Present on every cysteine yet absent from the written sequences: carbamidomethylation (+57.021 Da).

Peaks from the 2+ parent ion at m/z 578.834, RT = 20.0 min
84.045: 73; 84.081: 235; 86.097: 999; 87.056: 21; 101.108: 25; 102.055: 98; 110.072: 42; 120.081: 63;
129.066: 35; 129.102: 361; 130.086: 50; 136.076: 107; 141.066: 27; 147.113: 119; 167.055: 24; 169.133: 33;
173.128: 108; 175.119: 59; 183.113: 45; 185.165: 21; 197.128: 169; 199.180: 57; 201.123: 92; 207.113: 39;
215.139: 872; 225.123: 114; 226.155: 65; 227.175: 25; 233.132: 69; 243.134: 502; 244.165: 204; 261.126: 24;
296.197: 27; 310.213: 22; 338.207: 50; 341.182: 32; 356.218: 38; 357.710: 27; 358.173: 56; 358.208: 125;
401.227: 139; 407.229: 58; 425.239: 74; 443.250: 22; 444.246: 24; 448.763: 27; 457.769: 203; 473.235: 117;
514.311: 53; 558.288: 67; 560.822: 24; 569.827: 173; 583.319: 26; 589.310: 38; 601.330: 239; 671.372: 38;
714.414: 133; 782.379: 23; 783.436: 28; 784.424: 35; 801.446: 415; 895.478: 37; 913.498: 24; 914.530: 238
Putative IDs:
  ELLSIKDNPK: very strong, 99%
Modified residues: none | Explained intensity: 86% | From protein: Phosphoglucomutase (Cthe_1265, A3DEW8) | Residues: 23-32 | Taxon: Acetivibrio thermocellus | Neutral mass: 1155.653 Da | Residues whose order the peaks leave open: none
Interpreted peaks: y1 at 147.113, y2 at 244.165, y3 at 358.208, y4 at 473.235, y5 at 601.330, y6 at 714.414, y6(2+) at 357.710, y7 at 801.446, y7(2+) at 401.227, y8 at 914.530, y8(2+) at 457.769, y9(2+) at 514.311, b2 at 243.134, b3 at 356.218, b4 at 443.250, b8 at 913.498, y1-H2O at 129.102, y1-NH3 at 130.086, y2-H2O at 226.155, y3-NH3 at 341.182, y5-H2O at 583.319, y7-H2O at 783.436, y7-NH3 at 784.424, y8-H2O(2+) at 448.763, b2-H2O at 225.123, b3-H2O at 338.207, b4-H2O at 425.239, a1 at 102.055, a2 at 215.139, precursor-H2O(2+) at 569.827, internal LS-CO at 173.128, internal LS-H2O at 183.113, internal LL-CO at 199.180, internal LS at 201.123, internal LL at 227.175, internal KDN at 358.173, internal SIKD at 444.246, imm(E-H2O) at 84.045, imm(K-NH3) at 84.081, imm(L/I) at 86.097, imm(N) at 87.056, imm(K) at 101.108

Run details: Sample conditions: organism: SEM1b microbial consortium (Ruminiclostridium thermocellum, Coprothermobacter proteolyticus, Methanothermobacter thermautotrophicus and others); material: cells from culture; medium: spruce cellulose medium; time: 23 h. Protein digestion was performed with trypsin. Acquisition details: instrument Q Exactive, fragmentation HCD.